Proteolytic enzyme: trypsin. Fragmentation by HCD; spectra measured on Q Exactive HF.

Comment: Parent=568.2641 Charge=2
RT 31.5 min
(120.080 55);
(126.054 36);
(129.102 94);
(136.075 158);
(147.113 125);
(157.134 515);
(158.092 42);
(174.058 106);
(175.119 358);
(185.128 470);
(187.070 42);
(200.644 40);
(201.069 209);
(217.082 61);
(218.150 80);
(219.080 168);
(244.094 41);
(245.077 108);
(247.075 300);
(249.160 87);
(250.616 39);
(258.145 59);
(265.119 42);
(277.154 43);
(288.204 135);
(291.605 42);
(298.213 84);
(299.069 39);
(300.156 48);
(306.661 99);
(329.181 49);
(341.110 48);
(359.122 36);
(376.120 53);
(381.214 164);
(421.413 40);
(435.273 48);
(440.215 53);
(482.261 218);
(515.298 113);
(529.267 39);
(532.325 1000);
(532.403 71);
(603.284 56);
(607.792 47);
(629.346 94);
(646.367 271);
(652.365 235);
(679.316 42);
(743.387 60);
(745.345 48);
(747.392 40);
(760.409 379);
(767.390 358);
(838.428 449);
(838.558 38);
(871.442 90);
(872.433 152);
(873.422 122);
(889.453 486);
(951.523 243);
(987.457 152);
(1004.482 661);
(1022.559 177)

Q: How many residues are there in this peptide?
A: 9 amino acid residues.

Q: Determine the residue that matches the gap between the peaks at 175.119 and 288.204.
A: The two peaks differ by 113.085; this matches leucine or isoleucine (L/I), residue mass 113.084.

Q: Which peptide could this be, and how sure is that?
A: MDENNPFLR (almost certain, 99%)

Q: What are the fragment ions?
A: 120.080 imm. F, 158.092 y1-NH3, 175.119 y1, 217.082 int(DE-CO), 219.080 a2, 244.094 int(EN), 245.077 int(DE), 247.075 b2, 288.204 y2, 341.110 int(DEN-H2O), 359.122 int(DEN), 376.120 b3, 435.273 y3, 515.298 y4-NH3, 532.325 y4, 629.346 y5-NH3, 646.367 y5, 743.387 y6-NH3, 760.409 y6, 871.442 y7-H2O, 872.433 y7-NH3, 889.453 y7, 987.457 y8-NH3, 1004.482 y8

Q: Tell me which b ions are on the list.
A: b2 and b3.

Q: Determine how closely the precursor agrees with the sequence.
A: The error is +0.8 ppm relative to the theoretical m/z of 568.2637.

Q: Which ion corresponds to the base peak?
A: You are looking at y4 at m/z 532.325, which corresponds to the last 4 residues (PFLR), charge 1+.

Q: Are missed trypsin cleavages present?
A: Zero.